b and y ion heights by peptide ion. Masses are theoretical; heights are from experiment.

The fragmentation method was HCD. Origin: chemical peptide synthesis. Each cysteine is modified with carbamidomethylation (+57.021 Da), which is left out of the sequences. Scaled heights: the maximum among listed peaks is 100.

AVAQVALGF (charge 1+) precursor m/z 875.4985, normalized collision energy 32
m_z: 171.113; I: 39.3; assignment: b2
m_z: 242.150; I: 40.6; assignment: b3
m_z: 370.208; I: 100.0; assignment: b4
m_z: 469.277; I: 61.7; assignment: b5
m_z: 540.314; I: 29.2; assignment: b6

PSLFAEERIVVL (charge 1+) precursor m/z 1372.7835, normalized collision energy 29
m_z: 599.424; I: 52.4; assignment: y5
m_z: 728.466; I: 93.3; assignment: y6
m_z: 930.468; I: 51.1; assignment: b8
m_z: 1043.552; I: 20.9; assignment: b9
m_z: 1142.620; I: 31.0; assignment: b10
m_z: 1241.689; I: 100.0; assignment: b11

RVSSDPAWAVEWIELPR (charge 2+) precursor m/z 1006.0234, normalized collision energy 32
m_z: 175.119; I: 4.3; assignment: y1
m_z: 256.177; I: 0.5; assignment: b2
m_z: 272.172; I: 5.5; assignment: y2
m_z: 343.209; I: 0.9; assignment: b3
m_z: 385.256; I: 9.3; assignment: y3
m_z: 430.241; I: 0.8; assignment: b4
m_z: 450.222; I: 0.8; assignment: b8++
m_z: 485.741; I: 1.9; assignment: b9++
m_z: 514.298; I: 1.2; assignment: y4
m_z: 535.275; I: 1.3; assignment: b10++
m_z: 545.268; I: 100.0; assignment: b5
m_z: 599.796; I: 2.0; assignment: b11++
m_z: 627.382; I: 1.1; assignment: y5
m_z: 685.367; I: 0.5; assignment: y11++
m_z: 692.836; I: 1.8; assignment: b12++
m_z: 713.358; I: 1.9; assignment: b7
m_z: 749.378; I: 1.0; assignment: b13++
m_z: 813.462; I: 7.0; assignment: y6
m_z: 813.899; I: 0.7; assignment: b14++
m_z: 899.437; I: 1.4; assignment: b8
m_z: 942.504; I: 2.1; assignment: y7
m_z: 970.474; I: 2.0; assignment: b9
m_z: 1041.573; I: 1.5; assignment: y8
m_z: 1069.542; I: 2.1; assignment: b10
m_z: 1112.610; I: 2.4; assignment: y9
m_z: 1198.585; I: 6.5; assignment: b11
m_z: 1298.689; I: 1.6; assignment: y10
m_z: 1369.726; I: 1.0; assignment: y11
m_z: 1384.664; I: 1.7; assignment: b12
m_z: 1466.779; I: 73.0; assignment: y12
m_z: 1581.806; I: 1.0; assignment: y13
m_z: 1626.791; I: 5.2; assignment: b14
m_z: 1739.875; I: 2.1; assignment: b15
m_z: 1755.870; I: 0.9; assignment: y15
m_z: 1854.938; I: 1.6; assignment: y16

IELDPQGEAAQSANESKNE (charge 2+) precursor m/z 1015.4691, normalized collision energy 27
m_z: 148.060; I: 0.1; assignment: y1
m_z: 243.134; I: 30.8; assignment: b2
m_z: 262.103; I: 3.8; assignment: y2
m_z: 356.218; I: 6.2; assignment: b3
m_z: 390.198; I: 5.9; assignment: y3
m_z: 471.245; I: 23.8; assignment: b4
m_z: 477.230; I: 12.5; assignment: y4
m_z: 568.298; I: 1.6; assignment: b5
m_z: 606.273; I: 5.5; assignment: y5
m_z: 696.356; I: 8.3; assignment: b6
m_z: 720.316; I: 10.7; assignment: y6
m_z: 731.824; I: 0.9; assignment: y14++
m_z: 753.378; I: 3.3; assignment: b7
m_z: 780.350; I: 100.0; assignment: y15++
m_z: 791.353; I: 7.0; assignment: y7
m_z: 837.864; I: 11.8; assignment: y16++
m_z: 878.385; I: 19.9; assignment: y8
m_z: 882.420; I: 11.9; assignment: b8
m_z: 884.921; I: 0.6; assignment: b17++
m_z: 894.406; I: 12.9; assignment: y17++
m_z: 941.943; I: 5.6; assignment: b18++
m_z: 953.457; I: 8.6; assignment: b9
m_z: 958.927; I: 1.8; assignment: y18++
m_z: 1006.444; I: 18.4; assignment: y9
m_z: 1024.495; I: 7.3; assignment: b10
m_z: 1077.481; I: 10.3; assignment: y10
m_z: 1148.518; I: 12.2; assignment: y11
m_z: 1152.553; I: 7.2; assignment: b11
m_z: 1239.585; I: 2.6; assignment: b12
m_z: 1277.560; I: 2.9; assignment: y12
m_z: 1310.622; I: 3.1; assignment: b13
m_z: 1334.582; I: 11.2; assignment: y13
m_z: 1424.665; I: 1.1; assignment: b14
m_z: 1462.641; I: 1.3; assignment: y14
m_z: 1553.708; I: 1.9; assignment: b15
m_z: 1559.693; I: 14.2; assignment: y15
m_z: 1640.740; I: 0.7; assignment: b16
m_z: 1674.720; I: 2.5; assignment: y16
m_z: 1787.804; I: 0.3; assignment: y17